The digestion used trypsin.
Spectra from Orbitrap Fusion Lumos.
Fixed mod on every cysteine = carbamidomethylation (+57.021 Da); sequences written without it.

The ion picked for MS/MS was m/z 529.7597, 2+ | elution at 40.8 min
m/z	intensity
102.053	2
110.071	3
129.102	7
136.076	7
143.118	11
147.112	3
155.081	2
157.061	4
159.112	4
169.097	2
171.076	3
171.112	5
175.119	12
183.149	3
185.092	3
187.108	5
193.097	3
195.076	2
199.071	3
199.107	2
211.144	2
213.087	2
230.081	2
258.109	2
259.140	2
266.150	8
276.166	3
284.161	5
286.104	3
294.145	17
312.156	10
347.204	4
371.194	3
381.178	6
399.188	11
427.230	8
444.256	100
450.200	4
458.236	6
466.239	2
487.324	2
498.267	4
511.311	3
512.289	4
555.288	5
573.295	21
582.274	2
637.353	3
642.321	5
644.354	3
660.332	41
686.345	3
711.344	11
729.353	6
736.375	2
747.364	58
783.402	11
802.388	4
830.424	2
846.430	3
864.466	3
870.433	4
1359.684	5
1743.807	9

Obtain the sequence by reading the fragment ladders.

From precursor m/z 529.7597 and charge 2+, the neutral mass comes to 1057.505 Da.

y series from the C-terminal end, starting value H2O + H+ (19.018):
y1 175.119: +156.101 = R
y2 276.166: +101.047 = T
y3 347.204: +71.038 = A
y4 444.256: +97.052 = P
y5 573.295: +129.039 = E
y6 660.332: +87.037 = S
y7 747.364: +87.032 = S
y8 846.430: +99.066 = V
From the end of the y ladder to the whole peptide (MH+): 212.08 = perhaps D + P (order unknown)

b ladder as read from the N-terminus, with a proton (1.007) as the base:
b2 213.087: +212.080 = perhaps D + P (order unknown)
b3 312.156: +99.069 = V
b4 399.188: +87.032 = S

The steps fix [gap 212.080]VSSEPATR, where a mass stands for residues that they leave open.

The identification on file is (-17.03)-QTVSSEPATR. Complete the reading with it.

212.080: (-17.03)-QT, 212.080 by calculation
Peptide mass: 1057.504 Da (calculated).

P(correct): 99%
Peak assignments: 444.256 -> y4, 747.364 -> y7, 660.332 -> y6, 573.295 -> y5, 294.145 -> b3-H2O, 175.119 -> y1, 399.188 -> b4, 312.156 -> b3, 427.230 -> y4-NH3, 729.353 -> y7-H2O, 381.178 -> b4-H2O, 555.288 -> y5-H2O, 187.108 -> int VS, 284.161 -> a3, 642.321 -> y6-H2O, 159.112 -> int VS-CO, 347.204 -> y3, 185.092 -> a2, 276.166 -> y2, 371.194 -> a4, 846.430 -> y8, 169.097 -> int PA, 259.140 -> y2-NH3, 195.076 -> b2-H2O, 213.087 -> b2